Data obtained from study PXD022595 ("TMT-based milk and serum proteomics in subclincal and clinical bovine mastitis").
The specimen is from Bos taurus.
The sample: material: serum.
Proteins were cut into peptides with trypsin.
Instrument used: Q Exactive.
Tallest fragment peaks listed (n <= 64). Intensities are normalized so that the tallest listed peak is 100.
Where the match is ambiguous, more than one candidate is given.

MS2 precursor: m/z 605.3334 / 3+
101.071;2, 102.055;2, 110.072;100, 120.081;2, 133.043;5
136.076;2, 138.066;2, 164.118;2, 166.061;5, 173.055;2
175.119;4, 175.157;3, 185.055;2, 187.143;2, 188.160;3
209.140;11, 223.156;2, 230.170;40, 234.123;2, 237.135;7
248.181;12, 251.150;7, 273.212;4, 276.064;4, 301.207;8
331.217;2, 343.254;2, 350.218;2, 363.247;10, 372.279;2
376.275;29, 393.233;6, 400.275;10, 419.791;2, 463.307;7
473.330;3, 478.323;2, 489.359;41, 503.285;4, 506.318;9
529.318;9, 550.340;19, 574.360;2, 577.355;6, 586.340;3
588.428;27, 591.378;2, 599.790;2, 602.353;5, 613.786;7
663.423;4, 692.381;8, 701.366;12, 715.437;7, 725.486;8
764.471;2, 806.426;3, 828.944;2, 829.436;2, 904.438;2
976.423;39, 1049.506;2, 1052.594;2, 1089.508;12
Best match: [+229.1629]-AVEGDC[+57.0215]DIHVLK[+229.1629] (99%)
Mods: a TMT 6/10/11-plex tag on the N-terminus, carbamidomethylation on C6 and a TMT 6/10/11-plex tag on K12
Precursor mass error: -1.4 ppm
Matched intensity: 73%
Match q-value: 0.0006
Protein match: Alpha-2-HS-glycoprotein (AHSG, P12763)
Precursor neutral mass: 1812.978 Da
Termini: one end was not made by the enzyme
Peak labels: 110.07 -> H immonium, 489.36 -> y2, 230.17 -> whole tag, 976.42 -> b7, 376.28 -> y1, 588.43 -> y3, 1089.51 -> b8, 701.37 -> b5, 209.14 -> internal HV-CO, 363.25 -> y4(2+), 400.28 -> b2, 529.32 -> b3, 301.21 -> b1, 725.49 -> y4, 237.14 -> internal HV, 251.15 -> internal IH, 613.79 -> b9(2+), 133.04 -> C(cam) immonium, 276.06 -> internal DC[+57.0215], 273.21 -> a1, 586.34 -> b4, 419.79 -> y5(2+), 350.22 -> internal IHV, 223.16 -> internal IH-CO, 173.06 -> internal GD, 372.28 -> a2, 102.06 -> E immonium